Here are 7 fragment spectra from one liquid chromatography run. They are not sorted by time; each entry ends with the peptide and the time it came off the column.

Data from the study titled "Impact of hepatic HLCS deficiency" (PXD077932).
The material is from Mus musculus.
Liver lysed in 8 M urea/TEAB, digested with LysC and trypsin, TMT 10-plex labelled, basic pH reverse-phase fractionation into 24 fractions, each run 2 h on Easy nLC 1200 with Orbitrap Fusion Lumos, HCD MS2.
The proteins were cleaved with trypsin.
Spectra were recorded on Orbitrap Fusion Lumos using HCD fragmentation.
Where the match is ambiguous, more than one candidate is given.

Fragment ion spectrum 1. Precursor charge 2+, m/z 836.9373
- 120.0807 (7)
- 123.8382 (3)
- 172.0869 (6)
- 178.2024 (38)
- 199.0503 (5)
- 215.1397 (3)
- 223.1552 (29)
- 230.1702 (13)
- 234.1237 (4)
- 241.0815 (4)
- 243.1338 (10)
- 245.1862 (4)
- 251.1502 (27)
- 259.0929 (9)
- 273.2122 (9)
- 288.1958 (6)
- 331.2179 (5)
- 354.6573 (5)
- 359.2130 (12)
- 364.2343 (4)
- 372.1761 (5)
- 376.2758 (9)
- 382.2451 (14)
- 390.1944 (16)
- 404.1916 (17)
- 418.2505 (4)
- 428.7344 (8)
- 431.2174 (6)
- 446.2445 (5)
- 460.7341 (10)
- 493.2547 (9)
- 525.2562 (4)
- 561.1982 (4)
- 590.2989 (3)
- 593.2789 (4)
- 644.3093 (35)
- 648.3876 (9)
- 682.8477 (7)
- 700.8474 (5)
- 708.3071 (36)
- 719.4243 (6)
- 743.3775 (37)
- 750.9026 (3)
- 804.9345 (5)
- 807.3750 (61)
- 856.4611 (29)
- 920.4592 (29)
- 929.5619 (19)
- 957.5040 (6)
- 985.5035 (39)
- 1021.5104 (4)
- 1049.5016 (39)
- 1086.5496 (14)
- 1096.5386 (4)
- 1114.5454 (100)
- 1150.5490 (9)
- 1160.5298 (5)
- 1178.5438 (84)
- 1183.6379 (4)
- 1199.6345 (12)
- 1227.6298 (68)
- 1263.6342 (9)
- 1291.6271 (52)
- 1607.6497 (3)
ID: (+229.16)-ESM(+15.99)DVLEELHIL (confidence 99%)
Marked peaks:
215.14	internal LE-CO
223.16	internal LH-CO
230.17	cleaved tag
241.08	internal EE-H2O
243.13	internal LE
245.19	y_2
251.15	internal LH
259.09	internal EE
331.22	a_1
359.21	b_1
364.23	y_3-H2O
372.18	internal LEE
382.25	y_3
418.25	a_2
446.24	b_2
593.28	b_3
644.31	b_4-CH4SO
708.31	b_4
743.38	b_5-CH4SO
804.93	parent-CH4SO(2+)
807.38	b_5
856.46	b_6-CH4SO
920.46	b_6
985.50	b_7-CH4SO
1021.51	a_7
1049.50	b_7
1114.55	b_8-CH4SO
1150.55	a_8
1160.53	b_8-H2O
1178.54	b_8
1227.63	y_10
1263.63	a_9
1291.63	b_9
Eluted at 73.4 min

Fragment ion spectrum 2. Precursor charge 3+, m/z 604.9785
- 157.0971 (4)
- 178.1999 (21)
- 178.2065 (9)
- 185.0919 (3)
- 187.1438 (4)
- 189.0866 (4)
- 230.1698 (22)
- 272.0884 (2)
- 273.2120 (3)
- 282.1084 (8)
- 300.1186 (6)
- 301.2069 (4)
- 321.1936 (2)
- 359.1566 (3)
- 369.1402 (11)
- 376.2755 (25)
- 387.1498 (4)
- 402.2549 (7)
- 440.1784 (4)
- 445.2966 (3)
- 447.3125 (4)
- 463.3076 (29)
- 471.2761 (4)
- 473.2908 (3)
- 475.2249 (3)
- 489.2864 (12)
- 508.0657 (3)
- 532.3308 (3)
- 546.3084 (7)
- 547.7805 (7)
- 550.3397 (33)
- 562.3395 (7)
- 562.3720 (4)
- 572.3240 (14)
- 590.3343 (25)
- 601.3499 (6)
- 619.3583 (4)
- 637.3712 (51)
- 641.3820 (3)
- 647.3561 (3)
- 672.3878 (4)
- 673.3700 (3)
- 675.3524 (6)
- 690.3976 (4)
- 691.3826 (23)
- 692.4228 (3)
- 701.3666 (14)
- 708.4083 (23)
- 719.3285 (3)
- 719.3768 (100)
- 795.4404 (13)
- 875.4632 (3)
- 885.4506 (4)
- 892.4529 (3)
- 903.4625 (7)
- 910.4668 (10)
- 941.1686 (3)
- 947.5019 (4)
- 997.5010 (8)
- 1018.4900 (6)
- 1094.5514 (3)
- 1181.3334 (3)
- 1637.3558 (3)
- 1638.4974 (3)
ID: (+229.16)-ATSTEPSN(+0.98)SASSSK(+229.16) (confidence 99%)
Marked peaks:
157.10	internal PS-CO
185.09	internal PS
189.09	internal TS
230.17	cleaved tag
273.21	a_1
282.11	internal PSN(+0.98)-H2O
300.12	internal PSN(+0.98)
301.21	b_1
376.28	y_1
387.15	internal PSN(+0.98)S
402.25	b_2
445.30	y_2-H2O
463.31	y_2
471.28	b_3-H2O
489.29	b_3
532.33	y_3-H2O
547.78	y_9(2+)
550.34	y_3
562.34	a_4
572.32	b_4-H2O
590.33	b_4
619.36	y_4-H2O
637.37	y_4
690.40	y_5-H2O
691.38	y_5-NH3
701.37	b_5-H2O
708.41	y_5
719.38	b_5
795.44	y_6
875.46	a_7
885.45	b_7-H2O
892.45	y_7-H2O
903.46	b_7
910.47	y_7
997.50	y_8
1018.49	b_8
1094.55	y_9
Eluted at 23.2 min

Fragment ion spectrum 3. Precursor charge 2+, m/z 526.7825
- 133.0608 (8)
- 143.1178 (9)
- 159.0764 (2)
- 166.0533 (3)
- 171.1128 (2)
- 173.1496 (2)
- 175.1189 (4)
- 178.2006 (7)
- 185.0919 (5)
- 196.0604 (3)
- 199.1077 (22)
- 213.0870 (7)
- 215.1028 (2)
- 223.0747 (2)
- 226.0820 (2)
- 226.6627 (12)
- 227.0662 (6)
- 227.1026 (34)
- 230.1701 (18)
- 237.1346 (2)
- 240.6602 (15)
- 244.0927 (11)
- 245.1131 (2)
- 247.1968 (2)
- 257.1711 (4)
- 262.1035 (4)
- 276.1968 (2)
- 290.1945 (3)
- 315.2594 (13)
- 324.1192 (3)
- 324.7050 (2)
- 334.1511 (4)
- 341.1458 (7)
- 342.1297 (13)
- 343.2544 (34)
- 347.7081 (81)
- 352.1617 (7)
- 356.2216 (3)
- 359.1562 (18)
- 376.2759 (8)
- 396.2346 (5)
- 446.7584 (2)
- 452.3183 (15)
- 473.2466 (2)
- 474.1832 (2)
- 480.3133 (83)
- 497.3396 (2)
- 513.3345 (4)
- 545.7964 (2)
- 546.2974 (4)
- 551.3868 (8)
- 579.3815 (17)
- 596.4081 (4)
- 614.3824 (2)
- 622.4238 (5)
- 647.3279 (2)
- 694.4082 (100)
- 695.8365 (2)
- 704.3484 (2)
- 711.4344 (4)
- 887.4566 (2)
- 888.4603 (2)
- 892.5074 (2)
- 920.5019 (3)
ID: (+229.16)-LHVDPEN (confidence 99%)
Marked peaks:
133.06	y_1
185.09	internal DP-CO
199.11	internal PE-CO
213.09	internal DP
215.10	internal VD
227.10	internal PE
230.17	cleaved tag
237.13	internal HV
244.09	y_2-H2O
262.10	y_2
315.26	a_1
341.15	y_3-H2O
342.13	y_3-NH3
343.25	b_1
347.71	b_4(2+)
352.16	internal HVD
359.16	y_3
396.23	b_5(2+)
452.32	a_2
474.18	y_4
480.31	b_2
551.39	a_3
579.38	b_3
694.41	b_4
892.51	a_6
920.50	b_6
Eluted at 34.6 min

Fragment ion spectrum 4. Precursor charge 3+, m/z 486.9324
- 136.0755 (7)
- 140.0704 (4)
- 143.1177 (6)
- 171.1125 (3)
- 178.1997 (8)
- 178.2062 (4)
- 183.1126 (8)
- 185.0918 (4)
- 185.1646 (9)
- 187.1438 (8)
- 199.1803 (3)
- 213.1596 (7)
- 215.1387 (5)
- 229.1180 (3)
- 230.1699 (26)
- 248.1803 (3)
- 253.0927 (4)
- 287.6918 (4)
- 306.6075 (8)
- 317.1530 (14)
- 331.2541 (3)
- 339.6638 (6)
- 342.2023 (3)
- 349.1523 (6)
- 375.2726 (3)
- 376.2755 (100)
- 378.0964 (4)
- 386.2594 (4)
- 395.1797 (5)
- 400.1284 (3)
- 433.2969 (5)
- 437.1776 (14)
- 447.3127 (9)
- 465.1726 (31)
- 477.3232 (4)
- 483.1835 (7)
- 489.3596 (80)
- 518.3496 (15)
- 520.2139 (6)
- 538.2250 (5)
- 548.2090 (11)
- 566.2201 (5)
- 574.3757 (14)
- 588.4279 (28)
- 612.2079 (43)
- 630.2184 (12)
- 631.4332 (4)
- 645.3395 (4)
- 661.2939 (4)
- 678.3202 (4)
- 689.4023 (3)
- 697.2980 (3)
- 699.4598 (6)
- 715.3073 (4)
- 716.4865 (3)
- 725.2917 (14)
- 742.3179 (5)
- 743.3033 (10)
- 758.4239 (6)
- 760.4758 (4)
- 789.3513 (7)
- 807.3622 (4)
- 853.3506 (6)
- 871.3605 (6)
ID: ETDHM(+15.99)LQVLK(+229.16) (confidence 99%)
Marked peaks:
185.16	internal VL-CO
213.16	internal VL
230.17	cleaved tag
253.09	internal DH
306.61	b_5-H2O(2+)
376.28	y_1
400.13	internal DHM(+15.99)
465.17	b_4-H2O
483.18	b_4
489.36	y_2
566.22	b_5-CH4SO
588.43	y_3
612.21	b_5-H2O
630.22	b_5
699.46	y_4-NH3
715.31	a_6
716.49	y_4
725.29	b_6-H2O
743.30	b_6
807.36	b_7-CH4SO
853.35	b_7-H2O
871.36	b_7
Eluted at 38.6 min

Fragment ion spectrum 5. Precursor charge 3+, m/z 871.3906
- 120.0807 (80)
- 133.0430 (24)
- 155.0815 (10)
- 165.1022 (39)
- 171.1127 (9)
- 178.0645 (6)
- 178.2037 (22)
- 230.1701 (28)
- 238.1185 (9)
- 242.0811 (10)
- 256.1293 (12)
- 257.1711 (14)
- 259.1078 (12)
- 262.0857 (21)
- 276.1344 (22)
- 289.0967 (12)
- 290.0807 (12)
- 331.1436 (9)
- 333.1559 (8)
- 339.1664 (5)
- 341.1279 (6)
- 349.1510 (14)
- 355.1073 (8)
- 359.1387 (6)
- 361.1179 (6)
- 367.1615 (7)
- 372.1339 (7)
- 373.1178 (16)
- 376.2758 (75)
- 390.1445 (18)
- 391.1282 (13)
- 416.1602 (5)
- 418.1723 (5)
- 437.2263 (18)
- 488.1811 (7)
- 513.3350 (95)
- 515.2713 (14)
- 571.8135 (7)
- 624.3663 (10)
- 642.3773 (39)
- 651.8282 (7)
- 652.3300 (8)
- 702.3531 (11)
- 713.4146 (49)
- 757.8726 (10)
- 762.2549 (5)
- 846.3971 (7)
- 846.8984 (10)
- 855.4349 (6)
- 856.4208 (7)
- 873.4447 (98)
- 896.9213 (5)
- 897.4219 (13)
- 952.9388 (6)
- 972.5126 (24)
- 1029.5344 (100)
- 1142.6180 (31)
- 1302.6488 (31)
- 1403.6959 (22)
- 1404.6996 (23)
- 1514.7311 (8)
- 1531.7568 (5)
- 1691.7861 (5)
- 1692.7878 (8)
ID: FQGPTC(+57.02)ETC(+57.02)QTC(+57.02)LGVC(+57.02)AEHK(+229.16) (confidence 99%)
Marked peaks:
120.08	F immonium
133.04	C(cam) immonium
155.08	internal GP
171.11	internal LG
230.17	cleaved tag
238.12	internal GPT-H2O
256.13	internal GPT
257.17	y_2(2+)
259.11	b_2-NH3
262.09	internal TC(+57.02)
276.13	b_2
289.10	internal C(+57.02)Q
290.08	internal C(+57.02)E
331.14	internal C(+57.02)LG
333.16	b_3
341.13	internal PTC(+57.02)-H2O
359.14	internal PTC(+57.02)
361.12	internal C(+57.02)AE
372.13	internal TC(+57.02)Q-H2O
373.12	internal TC(+57.02)E-H2O
376.28	y_1
390.14	internal TC(+57.02)Q
391.13	internal TC(+57.02)E
416.16	internal GPTC(+57.02)
437.23	y_5(2+)
488.18	internal PTC(+57.02)E
513.34	y_2
515.27	y_7(2+)
571.81	y_8(2+)
624.37	y_3-H2O
642.38	y_3
651.83	y_9(2+)
652.33	y_9(2+) iso1
702.35	y_10(2+)
713.41	y_4
757.87	y_11-NH3(2+)
846.40	y_12(2+)
846.90	y_12(2+) iso1
855.43	y_5-H2O
856.42	y_5-NH3
873.44	y_5
896.92	y_13(2+)
972.51	y_6
1029.53	y_7
1142.62	y_8
1302.65	y_9
1403.70	y_10
1404.70	y_10 iso1
1514.73	y_11-NH3
1531.76	y_11
1691.79	y_12
1692.79	y_12 iso1
Eluted at 44.4 min

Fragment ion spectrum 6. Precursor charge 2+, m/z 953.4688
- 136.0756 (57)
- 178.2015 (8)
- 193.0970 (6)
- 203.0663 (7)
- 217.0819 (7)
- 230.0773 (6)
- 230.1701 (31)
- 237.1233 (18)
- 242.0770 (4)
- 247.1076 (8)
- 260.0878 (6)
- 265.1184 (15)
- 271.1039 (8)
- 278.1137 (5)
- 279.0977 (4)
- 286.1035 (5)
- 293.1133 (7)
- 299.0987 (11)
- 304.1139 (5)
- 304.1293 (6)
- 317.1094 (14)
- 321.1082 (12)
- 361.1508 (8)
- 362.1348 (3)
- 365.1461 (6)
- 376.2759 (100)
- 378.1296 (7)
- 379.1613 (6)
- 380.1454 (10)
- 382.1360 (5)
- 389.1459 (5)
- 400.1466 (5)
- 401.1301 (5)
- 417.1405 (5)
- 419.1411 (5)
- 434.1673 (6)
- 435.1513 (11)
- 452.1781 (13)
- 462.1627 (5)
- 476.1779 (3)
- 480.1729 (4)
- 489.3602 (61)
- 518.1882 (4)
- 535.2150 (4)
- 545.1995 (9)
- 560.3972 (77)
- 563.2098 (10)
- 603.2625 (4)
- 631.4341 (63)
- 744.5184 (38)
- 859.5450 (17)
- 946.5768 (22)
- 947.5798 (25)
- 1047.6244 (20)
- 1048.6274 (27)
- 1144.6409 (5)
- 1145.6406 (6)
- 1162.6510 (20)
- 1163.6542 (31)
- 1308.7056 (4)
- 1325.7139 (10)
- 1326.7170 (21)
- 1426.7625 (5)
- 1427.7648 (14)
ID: SDGGYTYDTSDLAAIK(+229.16) (confidence 99%)
Marked peaks:
136.08	Y immonium
203.07	b_2
217.08	internal DT
230.08	internal DGG
230.17	cleaved tag
237.12	internal YT-CO
242.08	b_3-H2O
247.11	internal YT-H2O
260.09	b_3
265.12	internal YT
278.11	internal GGY
279.10	internal YD
286.10	internal DTS-H2O
299.10	b_4-H2O
304.11	internal DTS
317.11	b_4
362.13	internal TYD-H2O
376.28	y_1
379.16	internal GGYT
380.15	internal TYD
419.14	internal DTSD
452.18	a_5
462.16	b_5-H2O
480.17	b_5
489.36	y_2
560.40	y_3
563.21	b_6-H2O
631.43	y_4
744.52	y_5
859.55	y_6
946.58	y_7
947.58	y_7 iso1
1047.62	y_8
1144.64	y_9-H2O
1145.64	y_9-H2O iso1
1162.65	y_9
1325.71	y_10
1426.76	y_11
Eluted at 58.3 min

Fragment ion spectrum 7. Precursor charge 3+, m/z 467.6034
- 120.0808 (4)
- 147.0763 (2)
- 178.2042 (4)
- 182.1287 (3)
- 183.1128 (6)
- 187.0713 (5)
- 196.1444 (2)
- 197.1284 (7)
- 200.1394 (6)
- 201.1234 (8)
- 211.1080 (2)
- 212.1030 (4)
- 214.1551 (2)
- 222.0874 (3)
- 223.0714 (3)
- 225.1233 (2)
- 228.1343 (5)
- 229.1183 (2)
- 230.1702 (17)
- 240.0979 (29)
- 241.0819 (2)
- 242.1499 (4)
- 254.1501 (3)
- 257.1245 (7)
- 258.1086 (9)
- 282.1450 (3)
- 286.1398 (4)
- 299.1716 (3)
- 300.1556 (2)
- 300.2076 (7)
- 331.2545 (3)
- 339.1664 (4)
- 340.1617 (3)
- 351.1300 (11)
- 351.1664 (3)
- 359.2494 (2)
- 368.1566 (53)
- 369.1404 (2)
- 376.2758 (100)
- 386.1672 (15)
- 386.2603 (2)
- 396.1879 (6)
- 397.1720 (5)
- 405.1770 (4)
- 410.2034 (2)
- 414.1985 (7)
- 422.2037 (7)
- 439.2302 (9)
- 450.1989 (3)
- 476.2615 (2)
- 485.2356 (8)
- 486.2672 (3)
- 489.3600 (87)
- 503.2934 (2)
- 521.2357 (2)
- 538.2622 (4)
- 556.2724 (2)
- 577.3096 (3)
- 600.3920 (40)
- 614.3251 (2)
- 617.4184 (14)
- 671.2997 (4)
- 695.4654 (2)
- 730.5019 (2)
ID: EQQVADLQLK(+229.16) (confidence 99%)
Marked peaks:
187.07	internal AD
200.14	internal QV-CO
201.12	internal DL-CO
214.16	internal LQ-CO
228.13	internal QV
229.12	internal DL
230.17	cleaved tag
240.10	b_2-H2O
241.08	b_2-NH3
242.15	internal LQ
257.12	internal QQ
258.11	b_2
286.14	internal VAD
299.17	internal QVA
300.16	internal ADL
359.25	y_1-NH3
368.16	b_3-H2O
369.14	b_3-NH3
376.28	y_1
386.17	b_3
414.20	internal QVAD
485.24	b_4
489.36	y_2
538.26	b_5-H2O
556.27	b_5
600.39	y_3-NH3
617.42	y_3
671.30	b_6
730.50	y_4
Eluted at 49.7 min